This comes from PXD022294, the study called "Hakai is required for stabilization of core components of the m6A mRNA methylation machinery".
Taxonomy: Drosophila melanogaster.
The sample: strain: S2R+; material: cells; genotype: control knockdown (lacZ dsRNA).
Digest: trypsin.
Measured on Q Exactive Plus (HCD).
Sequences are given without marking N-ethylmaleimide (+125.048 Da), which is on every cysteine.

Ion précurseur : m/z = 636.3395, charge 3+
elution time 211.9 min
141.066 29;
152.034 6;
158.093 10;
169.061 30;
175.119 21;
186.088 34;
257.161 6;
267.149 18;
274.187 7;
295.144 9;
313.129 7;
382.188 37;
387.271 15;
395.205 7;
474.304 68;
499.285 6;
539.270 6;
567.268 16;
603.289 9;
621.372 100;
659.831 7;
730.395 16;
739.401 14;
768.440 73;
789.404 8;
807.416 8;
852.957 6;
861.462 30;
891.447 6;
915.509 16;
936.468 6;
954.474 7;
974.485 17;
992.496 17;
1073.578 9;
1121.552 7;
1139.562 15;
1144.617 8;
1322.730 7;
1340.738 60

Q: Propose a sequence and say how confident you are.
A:
  ANPFHPVAGTFFFSLVR - 99%

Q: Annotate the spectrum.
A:
621.372 y5
768.440 y6
474.304 y4
1340.738 y12
382.188 internal PFH
186.088 b2
169.061 b2-NH3
861.462 y15²⁺
175.119 y1
267.149 internal FF-CO
974.485 b10-H2O
992.496 b10
915.509 y7
567.268 b5
730.395 y13-H2O²⁺
1139.562 b11
387.271 y3
739.401 y13²⁺
158.093 a2
295.144 internal FF
1073.578 y9
1144.617 y10
1322.730 y12-H2O
1121.552 b11-H2O
274.187 y2
539.270 a5
891.447 b9
257.161 y2-NH3
852.957 y15-NH3²⁺

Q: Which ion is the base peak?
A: For m/z 621.372, the assignment is y5: the last 5 residues (FSLVR), charge 1+.